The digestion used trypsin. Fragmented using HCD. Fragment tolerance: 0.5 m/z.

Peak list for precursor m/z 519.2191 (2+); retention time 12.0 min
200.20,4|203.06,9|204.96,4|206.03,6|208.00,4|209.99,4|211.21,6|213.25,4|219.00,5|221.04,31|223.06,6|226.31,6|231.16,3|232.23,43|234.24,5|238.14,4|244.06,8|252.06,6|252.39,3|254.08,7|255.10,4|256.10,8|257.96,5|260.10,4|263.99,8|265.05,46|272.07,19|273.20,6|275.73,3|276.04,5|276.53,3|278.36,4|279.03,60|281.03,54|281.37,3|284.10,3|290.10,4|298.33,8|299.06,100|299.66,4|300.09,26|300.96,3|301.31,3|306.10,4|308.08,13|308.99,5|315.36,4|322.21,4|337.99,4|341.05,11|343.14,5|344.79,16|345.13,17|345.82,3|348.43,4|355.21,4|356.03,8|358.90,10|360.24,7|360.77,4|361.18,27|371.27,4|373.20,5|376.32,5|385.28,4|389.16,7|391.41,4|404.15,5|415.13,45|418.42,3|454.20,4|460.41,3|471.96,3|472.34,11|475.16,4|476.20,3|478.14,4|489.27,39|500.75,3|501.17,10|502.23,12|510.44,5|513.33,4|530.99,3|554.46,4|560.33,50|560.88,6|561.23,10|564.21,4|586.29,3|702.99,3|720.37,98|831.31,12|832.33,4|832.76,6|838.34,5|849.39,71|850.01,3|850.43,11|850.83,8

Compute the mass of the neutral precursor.
The neutral mass is 1036.424 Da, from (m/z − 1.00728) × 2.

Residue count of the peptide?
Length: 9 residues.

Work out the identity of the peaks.
* 720.37 = y6
* 849.39 = y7
* 281.03 = y5^2+
* 560.33 = y5
* 232.23 = y2
* 489.27 = y4
* 361.18 = y3
* 831.31 = y7-H2O
* 472.34 = y4-NH3
* 478.14 = b4

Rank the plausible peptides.
1) STEC(+57.02)AQEGR 99%

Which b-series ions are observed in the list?
b4.

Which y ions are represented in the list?
y2, y3, y4, y5, y6 and y7.

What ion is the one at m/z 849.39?
m/z 849.39 is identified as y7, representing the last 7 residues (ECAQEGR), charge 1+.

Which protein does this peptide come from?
Germinal-center associated nuclear protein (MCM3AP, O60318), residues 1836 to 1844.